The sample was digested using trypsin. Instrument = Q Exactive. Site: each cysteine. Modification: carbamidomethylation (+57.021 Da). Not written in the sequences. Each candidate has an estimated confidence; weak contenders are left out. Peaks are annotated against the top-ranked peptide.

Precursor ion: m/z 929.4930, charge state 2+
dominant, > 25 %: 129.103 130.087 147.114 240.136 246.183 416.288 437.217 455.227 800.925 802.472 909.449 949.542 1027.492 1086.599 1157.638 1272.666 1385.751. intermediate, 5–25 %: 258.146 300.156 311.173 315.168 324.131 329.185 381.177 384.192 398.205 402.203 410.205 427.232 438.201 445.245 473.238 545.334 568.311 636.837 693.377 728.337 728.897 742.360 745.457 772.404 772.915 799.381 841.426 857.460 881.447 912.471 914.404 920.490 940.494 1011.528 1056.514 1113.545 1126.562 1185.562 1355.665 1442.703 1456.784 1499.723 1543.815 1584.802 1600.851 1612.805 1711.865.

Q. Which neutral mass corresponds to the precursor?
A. Take the m/z, subtract 1.00728, multiply what remains by 2, and you get 1856.971 Da.

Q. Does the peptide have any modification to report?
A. No, none to report.

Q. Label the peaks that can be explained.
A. 129.103 -> y1-H2O | 130.087 -> y1-NH3 | 147.114 -> y1 | 240.136 -> b3-H2O | 246.183 -> y2 | 258.146 -> b3 | 300.156 -> internal AID | 315.168 -> b4 | 324.131 -> internal DAH | 329.185 -> internal LGSA | 384.192 -> b5-H2O | 402.203 -> b5 | 416.288 -> y4 | 437.217 -> internal IDAH | 445.245 -> a6 | 455.227 -> b10^2 | 473.238 -> b6 | 545.334 -> y5 | 568.311 -> b7-H2O | 636.837 -> y12^2 | 693.377 -> y13^2 | 728.897 -> y14^2 | 745.457 -> y7 | 800.925 -> y16^2 | 802.472 -> y8 | 857.460 -> y17^2 | 881.447 -> a10 | 909.449 -> b10 | 920.490 -> parent-H2O^2 | 949.542 -> y9 | 1056.514 -> b11 | 1086.599 -> y10 | 1113.545 -> b12 | 1157.638 -> y11 | 1272.666 -> y12 | 1385.751 -> y13 | 1442.703 -> b15 | 1456.784 -> y14 | 1499.723 -> b16 | 1543.815 -> y15 | 1584.802 -> a17 | 1600.851 -> y16 | 1612.805 -> b17 | 1711.865 -> b18

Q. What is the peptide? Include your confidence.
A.
* GSLGSAIDAHFGSLEGLVK (99%)